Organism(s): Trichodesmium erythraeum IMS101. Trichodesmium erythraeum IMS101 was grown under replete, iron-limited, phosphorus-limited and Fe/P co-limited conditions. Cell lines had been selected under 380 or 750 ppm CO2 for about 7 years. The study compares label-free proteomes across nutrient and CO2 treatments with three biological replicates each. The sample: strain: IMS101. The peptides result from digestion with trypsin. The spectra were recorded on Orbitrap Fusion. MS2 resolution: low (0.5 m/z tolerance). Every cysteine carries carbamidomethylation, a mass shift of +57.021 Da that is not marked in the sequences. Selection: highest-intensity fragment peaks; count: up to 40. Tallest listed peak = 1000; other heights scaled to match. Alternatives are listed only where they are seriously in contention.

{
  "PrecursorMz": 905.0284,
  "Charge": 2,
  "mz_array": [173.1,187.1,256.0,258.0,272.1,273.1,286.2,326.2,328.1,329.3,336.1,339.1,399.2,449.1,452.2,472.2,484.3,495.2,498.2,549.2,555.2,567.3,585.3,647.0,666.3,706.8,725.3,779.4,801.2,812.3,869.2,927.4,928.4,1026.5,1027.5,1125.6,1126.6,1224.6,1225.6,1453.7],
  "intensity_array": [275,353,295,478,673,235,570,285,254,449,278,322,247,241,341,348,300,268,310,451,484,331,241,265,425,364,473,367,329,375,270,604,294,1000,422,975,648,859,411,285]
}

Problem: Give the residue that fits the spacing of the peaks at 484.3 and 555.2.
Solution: Between the peaks lies a gap of 70.9, matching alanine (A), for which the residue mass is 71.0.

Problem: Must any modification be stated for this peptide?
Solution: No, nothing to report.

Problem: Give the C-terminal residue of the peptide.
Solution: It is arginine (R).

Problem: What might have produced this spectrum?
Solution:
  SVAVDIVVVDSVAALVPR [near certain]

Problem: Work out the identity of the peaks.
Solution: 187.1 b2; 258.0 b3; 272.1 y2; 339.1 b4-H2O; 472.2 b5; 484.3 y4; 555.2 y5; 567.3 b6-H2O; 585.3 b6; 666.3 b7-H2O; 725.3 y7; 812.3 y8; 927.4 y9; 928.4 y9 iso1; 1026.5 y10; 1027.5 y10 iso1; 1125.6 y11; 1126.6 y11 iso1; 1224.6 y12; 1225.6 y12 iso1

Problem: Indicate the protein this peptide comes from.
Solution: Protein RecA (recA, Q111E0), residues 138 to 155.

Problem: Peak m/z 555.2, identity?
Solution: The peak at m/z 555.2 comes from y5, that is, the last 5 residues (ALVPR), charge 1+.

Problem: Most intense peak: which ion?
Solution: That peak, m/z 1026.5, is y10: the last 10 residues (VDSVAALVPR), charge 1+.